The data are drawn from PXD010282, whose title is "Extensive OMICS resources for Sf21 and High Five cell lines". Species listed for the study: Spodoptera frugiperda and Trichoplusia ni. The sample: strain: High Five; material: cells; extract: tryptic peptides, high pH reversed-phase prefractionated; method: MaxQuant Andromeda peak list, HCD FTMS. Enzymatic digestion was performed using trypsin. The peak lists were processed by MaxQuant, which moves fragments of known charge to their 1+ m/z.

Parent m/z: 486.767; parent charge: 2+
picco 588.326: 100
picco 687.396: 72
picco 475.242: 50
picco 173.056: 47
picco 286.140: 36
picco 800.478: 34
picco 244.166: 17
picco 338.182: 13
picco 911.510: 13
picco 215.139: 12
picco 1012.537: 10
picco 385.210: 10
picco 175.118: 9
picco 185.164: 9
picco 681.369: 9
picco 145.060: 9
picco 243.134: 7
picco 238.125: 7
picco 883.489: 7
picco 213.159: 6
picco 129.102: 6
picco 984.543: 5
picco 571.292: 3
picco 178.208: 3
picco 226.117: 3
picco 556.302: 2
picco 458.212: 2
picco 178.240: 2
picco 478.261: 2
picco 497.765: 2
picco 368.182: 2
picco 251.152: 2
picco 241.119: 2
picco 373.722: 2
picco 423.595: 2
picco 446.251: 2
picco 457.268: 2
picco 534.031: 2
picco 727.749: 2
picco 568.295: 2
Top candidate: [+43.0058]-ELVIHYR (high)
PTMs: carbamylation on the N-terminus; Calculated mass: 971.5189 Da; Matched intensity: 76%; Cleavages seen: 6 of 6; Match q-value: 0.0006; Protein: Dolichyl-diphosphooligosaccharide--protein glycosyltransferase subunit 1 (LOC113496782, A0A7E5VU81); Precursor neutral mass: 971.519 Da; Order not shown by the fragments: none
Peak annotations: a1 145.060 | b1 173.056 | y1 175.118 | int LV-CO 185.164 | int LV 213.159 | int IH 251.152 | b2 286.140 | y2 338.182 | b3 385.210 | y3-NH3 458.212 | y3 475.242 | y4 588.326 | y5 687.396 | y6 800.478